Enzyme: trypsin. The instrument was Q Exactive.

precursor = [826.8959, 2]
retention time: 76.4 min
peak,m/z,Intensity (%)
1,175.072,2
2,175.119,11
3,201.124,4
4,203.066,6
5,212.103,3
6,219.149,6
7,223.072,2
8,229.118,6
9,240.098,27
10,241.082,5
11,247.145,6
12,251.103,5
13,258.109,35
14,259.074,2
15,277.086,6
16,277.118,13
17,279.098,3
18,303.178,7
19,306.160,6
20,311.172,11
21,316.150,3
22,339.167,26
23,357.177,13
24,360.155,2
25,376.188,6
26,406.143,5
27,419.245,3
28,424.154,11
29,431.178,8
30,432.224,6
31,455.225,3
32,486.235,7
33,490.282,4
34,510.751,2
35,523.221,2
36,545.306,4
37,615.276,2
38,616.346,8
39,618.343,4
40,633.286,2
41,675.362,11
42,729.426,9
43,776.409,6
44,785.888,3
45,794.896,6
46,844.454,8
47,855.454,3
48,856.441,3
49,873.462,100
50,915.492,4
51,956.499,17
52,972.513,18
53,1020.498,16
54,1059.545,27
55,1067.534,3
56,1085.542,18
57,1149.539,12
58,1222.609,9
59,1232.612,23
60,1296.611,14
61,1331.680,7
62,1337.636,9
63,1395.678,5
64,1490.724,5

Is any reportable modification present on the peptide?
Yes, it is modified: oxidation on M6.

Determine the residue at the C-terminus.
That is arginine (R).

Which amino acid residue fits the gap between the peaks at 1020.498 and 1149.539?
It works out to 129.041, which fits glutamate (E) (residue mass 129.043).

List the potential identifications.
EQVFEM[+15.9949]PTGGAAIMR - secure, 99%

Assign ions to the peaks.
175.119 is y1, 306.160 is y2, 419.245 is y3, 490.282 is y4, 618.343 is y6, 675.362 is y7, 776.409 is y8, 873.462 is y9, 1020.498 is y10, 510.751 is y10²⁺, 1149.539 is y11, 1296.611 is y12, 1395.678 is y13, 258.109 is b2, 357.177 is b3, 633.286 is b5, 855.454 is y9-H2O, 856.441 is y9-NH3, 956.499 is y10-CH4SO, 1085.542 is y11-CH4SO, 1232.612 is y12-CH4SO, 1331.680 is y13-CH4SO, 240.098 is b2-H2O, 241.082 is b2-NH3, 339.167 is b3-H2O, 486.235 is b4-H2O, 615.276 is b5-H2O, 794.896 is p-CH4SO²⁺, 219.149 is internal VF-CO, 247.145 is internal VF, 259.074 is internal EM[+15.9949]-H2O, 277.086 is internal EM[+15.9949], 277.118 is internal FE, 376.188 is internal VFE, 406.143 is internal FEM[+15.9949]-H2O, 424.154 is internal FEM[+15.9949], 455.225 is internal PTGGAA, 523.221 is internal VFEM[+15.9949]